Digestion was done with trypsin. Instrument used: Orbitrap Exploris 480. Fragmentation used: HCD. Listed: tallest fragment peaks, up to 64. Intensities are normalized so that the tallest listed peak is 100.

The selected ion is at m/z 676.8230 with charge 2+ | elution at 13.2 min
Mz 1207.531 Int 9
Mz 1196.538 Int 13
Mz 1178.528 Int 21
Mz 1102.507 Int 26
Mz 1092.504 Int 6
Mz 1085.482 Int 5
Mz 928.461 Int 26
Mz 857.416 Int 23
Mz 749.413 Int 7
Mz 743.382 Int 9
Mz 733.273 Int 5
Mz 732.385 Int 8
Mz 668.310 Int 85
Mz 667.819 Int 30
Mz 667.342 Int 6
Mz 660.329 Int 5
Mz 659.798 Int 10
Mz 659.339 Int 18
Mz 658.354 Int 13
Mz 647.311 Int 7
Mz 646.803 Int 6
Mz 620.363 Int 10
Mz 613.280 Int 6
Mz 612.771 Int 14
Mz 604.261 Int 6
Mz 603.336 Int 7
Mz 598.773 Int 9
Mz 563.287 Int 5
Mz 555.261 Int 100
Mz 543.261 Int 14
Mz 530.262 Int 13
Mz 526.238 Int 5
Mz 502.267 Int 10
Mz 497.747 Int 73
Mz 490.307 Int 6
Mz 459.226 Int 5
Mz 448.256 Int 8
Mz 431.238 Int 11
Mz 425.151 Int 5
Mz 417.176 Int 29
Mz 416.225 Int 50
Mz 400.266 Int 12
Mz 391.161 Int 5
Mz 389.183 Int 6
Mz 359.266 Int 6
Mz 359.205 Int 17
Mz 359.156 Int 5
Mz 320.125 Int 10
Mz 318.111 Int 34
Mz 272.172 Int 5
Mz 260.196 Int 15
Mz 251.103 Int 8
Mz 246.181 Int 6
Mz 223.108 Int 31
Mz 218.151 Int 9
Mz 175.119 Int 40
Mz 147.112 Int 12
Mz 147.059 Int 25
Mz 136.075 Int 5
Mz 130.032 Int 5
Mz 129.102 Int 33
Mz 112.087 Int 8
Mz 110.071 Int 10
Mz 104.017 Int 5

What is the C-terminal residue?
That is arginine (R).

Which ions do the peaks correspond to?
imm. R-NH3 112.087
y_1 175.119
b_3 359.156
y_8++ 497.747
y_9++ 555.261
y_5-NH3 603.336
y_10-NH3++ 604.261
y_10++ 612.771
y_5 620.363
precursor-H2O++ 667.819
precursor-NH3++ 668.310
y_6-NH3 732.385
b_6 733.273
y_6 749.413
y_9-NH3 1092.504
b_10 1178.528
y_10-NH3 1207.531

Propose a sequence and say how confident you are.
KDDNMEAFARR, very strong

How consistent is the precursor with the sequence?
The computed m/z is 676.8224; the error is therefore +0.9 ppm.

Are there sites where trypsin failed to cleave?
2, C-terminal to K1 and R10.

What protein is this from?
Adenylate kinase (adk, B2UQN1), residues 158 to 168.

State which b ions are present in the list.
b3, b6 and b10.